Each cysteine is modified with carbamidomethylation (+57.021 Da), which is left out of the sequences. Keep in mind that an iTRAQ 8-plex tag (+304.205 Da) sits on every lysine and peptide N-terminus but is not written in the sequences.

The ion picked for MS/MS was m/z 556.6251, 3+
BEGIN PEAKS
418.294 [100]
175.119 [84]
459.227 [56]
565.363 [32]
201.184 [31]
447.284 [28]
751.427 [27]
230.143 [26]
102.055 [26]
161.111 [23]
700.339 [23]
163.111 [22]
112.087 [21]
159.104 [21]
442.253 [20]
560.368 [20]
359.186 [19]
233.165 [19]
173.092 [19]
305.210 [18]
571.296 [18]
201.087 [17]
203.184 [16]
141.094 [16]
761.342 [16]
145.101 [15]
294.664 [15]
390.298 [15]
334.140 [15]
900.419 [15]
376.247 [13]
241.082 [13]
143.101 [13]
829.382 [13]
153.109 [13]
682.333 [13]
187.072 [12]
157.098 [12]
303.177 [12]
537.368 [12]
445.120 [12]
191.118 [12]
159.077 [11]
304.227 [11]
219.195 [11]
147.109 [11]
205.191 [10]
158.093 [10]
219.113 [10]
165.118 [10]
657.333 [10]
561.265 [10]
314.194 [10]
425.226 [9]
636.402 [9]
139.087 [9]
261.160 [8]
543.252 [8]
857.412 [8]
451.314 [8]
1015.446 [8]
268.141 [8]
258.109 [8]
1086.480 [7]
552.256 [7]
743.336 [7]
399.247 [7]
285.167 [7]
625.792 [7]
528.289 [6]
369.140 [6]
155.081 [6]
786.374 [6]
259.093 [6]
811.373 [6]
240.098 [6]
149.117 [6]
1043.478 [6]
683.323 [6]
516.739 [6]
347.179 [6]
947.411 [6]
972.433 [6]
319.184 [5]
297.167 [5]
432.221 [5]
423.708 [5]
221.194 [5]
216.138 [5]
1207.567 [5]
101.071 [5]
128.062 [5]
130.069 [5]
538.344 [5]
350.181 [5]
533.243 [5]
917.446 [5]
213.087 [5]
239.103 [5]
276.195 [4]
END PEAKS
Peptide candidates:
1. LFADAEEEQRR, probability 99%
Mods: only the fixed ones | Calculated monoisotopic mass: 1666.8582 Da | Share of listed intensity explained: 57% | Observed mass: 1666.853 Da | Order not fixed by the main ion series: Q9-R10
Marked peaks: 101.071 imm(Q); 102.055 imm(E); 112.087 imm(R-NH3); 158.093 y1-NH3; 159.077 AD-CO internal; 173.092 AE-CO internal; 175.119 y1; 187.072 AD internal; 191.118 FA-CO internal; 201.087 AE internal; 219.113 FA internal; 230.143 y3 2+; 240.098 EQ-H2O internal; 241.082 EE-H2O internal; 258.109 EQ internal; 259.093 EE internal; 285.167 QR internal; 294.664 y4 2+; 305.210 whole tag; 314.194 y2-NH3; 334.140 FAD internal; 350.181 y5-H2O 2+; 359.186 y5 2+; 390.298 a1; 418.294 b1; 423.708 y6 2+; 442.253 y3-NH3; 459.227 y7 2+; 516.739 y8 2+; 537.368 a2; 543.252 y9-H2O 2+; 552.256 y9 2+; 565.363 b2; 571.296 y4-NH3; 625.792 y10 2+; 636.402 b3; 700.339 y5-NH3; 751.427 b4; 829.382 y6-NH3; 900.419 y7-NH3; 917.446 y7; 1015.446 y8-NH3; 1086.480 y9-NH3

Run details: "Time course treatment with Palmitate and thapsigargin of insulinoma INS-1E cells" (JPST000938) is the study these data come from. Organism(s): Rattus rattus. The sample: material: INS-1E insulinoma cells; strain: INS-1E. The sample was digested using trypsin. The instrument was LTQ Orbitrap Velos, and the fragmentation method was HCD.